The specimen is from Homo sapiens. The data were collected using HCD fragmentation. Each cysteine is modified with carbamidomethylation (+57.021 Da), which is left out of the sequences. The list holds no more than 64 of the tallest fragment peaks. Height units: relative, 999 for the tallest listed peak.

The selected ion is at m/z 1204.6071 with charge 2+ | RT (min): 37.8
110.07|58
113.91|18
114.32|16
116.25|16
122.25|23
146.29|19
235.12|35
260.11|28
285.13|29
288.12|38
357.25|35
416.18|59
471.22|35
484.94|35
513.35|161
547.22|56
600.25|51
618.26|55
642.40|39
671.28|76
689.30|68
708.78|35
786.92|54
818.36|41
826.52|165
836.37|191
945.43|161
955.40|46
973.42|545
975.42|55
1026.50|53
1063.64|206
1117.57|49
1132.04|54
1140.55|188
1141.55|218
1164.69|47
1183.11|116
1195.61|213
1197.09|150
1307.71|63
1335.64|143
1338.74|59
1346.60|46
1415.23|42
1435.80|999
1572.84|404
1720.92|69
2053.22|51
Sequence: TGEQMAAFHPSSTPNPLERPIK
Confidence in the match: secure
Competing matches: none
Modified residues: none
Molecular formula: C105H166N30O33S
Calculated monoisotopic mass: 2407.1954 Da
Mass error: +1.8 ppm
Matched intensity: 70%
Bonds covered: 13 of 21
Neutral mass: 2407.200 Da
What each peak is: 357.25 is y3, 513.35 is y4, 642.40 is y5, 1063.64 is y9, 1164.69 is y10, 1338.74 is y12, 1435.80 is y13, 1572.84 is y14, 786.92 is y14++, 288.12 is b3, 416.18 is b4, 547.22 is b5, 618.26 is b6, 689.30 is b7, 836.37 is b8, 973.42 is b9, 1026.50 is b19++, 600.25 is b6-H2O, 671.28 is b7-H2O, 818.36 is b8-H2O, 955.40 is b9-H2O, 945.43 is a9, 1195.61 is p-H2O++, 235.12 is internal HP, 260.11 is internal QM, 285.13 is internal FH, 110.07 is Imm-H